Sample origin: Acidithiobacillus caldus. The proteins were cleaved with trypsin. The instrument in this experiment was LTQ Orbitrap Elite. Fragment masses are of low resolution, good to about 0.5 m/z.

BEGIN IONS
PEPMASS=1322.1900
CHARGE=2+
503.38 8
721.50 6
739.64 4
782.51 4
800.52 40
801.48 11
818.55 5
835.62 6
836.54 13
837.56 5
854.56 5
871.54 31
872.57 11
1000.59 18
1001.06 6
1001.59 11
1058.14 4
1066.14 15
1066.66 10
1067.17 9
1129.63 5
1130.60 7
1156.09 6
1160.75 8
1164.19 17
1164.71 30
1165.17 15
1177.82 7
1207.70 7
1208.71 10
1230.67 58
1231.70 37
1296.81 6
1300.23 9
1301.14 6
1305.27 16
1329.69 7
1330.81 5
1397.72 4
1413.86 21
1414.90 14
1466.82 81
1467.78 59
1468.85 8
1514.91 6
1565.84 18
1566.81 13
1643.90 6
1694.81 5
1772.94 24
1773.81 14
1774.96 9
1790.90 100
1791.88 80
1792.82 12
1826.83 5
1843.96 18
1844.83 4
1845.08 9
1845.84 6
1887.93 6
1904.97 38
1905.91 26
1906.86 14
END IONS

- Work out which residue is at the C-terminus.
  Arginine (R).

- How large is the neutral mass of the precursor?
  2642.365 Da, i.e. (m/z − 1.00728) × 2.

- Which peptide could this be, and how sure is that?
  TQSPVLLNPQVHVTEEAPAETVQR
How sure: 99%

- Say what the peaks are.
  503.38 [y4] | 721.50 [b7-18] | 739.64 [b7] | 782.51 [y7-18] | 800.52 [y7] | 801.48 [y7 isotope] | 835.62 [b8-18] | 836.54 [b8-17] | 837.56 [b8-17 isotope] | 854.56 [y8-17] | 871.54 [y8] | 872.57 [y8 isotope] | 1000.59 [y9] | 1066.14 [y19^2+] | 1129.63 [y10] | 1160.75 [b11-17] | 1164.19 [y21^2+] | 1177.82 [b11] | 1207.70 [y22^2+] | 1230.67 [y11] | 1231.70 [y11 isotope] | 1296.81 [b12-18] | 1329.69 [y12] | 1330.81 [y12 isotope] | 1413.86 [b13] | 1414.90 [b13 isotope] | 1466.82 [y13] | 1467.78 [y13 isotope] | 1514.91 [b14] | 1565.84 [y14] | 1566.81 [y14 isotope] | 1643.90 [b15] | 1772.94 [b16 or y16-18] | 1790.90 [y16] | 1791.88 [y16 isotope] | 1843.96 [b17] | 1844.83 [b17 isotope] | 1887.93 [y17-17] | 1904.97 [y17] | 1905.91 [y17 isotope]

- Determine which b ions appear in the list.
  b7, b11, b13, b14, b15 and b17.

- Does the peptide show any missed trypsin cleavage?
  No, none.